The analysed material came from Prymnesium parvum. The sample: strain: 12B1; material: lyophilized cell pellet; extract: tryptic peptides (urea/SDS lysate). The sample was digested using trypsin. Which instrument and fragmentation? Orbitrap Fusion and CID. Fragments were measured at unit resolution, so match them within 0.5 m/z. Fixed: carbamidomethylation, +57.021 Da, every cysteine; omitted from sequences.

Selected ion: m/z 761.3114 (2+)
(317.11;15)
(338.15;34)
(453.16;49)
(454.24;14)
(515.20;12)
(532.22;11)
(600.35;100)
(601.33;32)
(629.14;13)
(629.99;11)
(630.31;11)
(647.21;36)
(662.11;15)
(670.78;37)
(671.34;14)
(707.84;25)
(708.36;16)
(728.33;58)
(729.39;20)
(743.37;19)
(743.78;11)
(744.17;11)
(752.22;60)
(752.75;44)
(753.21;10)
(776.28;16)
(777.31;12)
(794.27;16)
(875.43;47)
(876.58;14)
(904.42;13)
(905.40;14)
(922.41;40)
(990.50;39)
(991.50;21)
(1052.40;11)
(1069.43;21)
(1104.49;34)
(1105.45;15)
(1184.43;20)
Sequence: SGGDTNDFQFDRY [secure]
Theoretical neutral mass: 1520.6168 Da
Bond coverage: 9 of 12
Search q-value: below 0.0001
Species: Prymnesium parvum
Order taken from the database: S1-D4
Fragment annotation: y2 338.15; y3 453.16; y4 600.35; y5 728.33; y6 875.43; y7 990.50; y8 1104.49; b4 317.11; b6 532.22; b7 647.21; b8 794.27; b9 922.41; b10 1069.43; b11 1184.43; b12 2+ 670.78; b6-NH3 515.20; b7-H2O 629.14; b8-H2O 776.28; b9-H2O 904.42; b9-NH3 905.40; b10-NH3 1052.40; prec-H2O 2+ 752.22; y3 iso1 454.24; y4 iso1 601.33; y5 iso1 729.39; y6 iso1 876.58; y7 iso1 991.50; y8 iso1 1105.45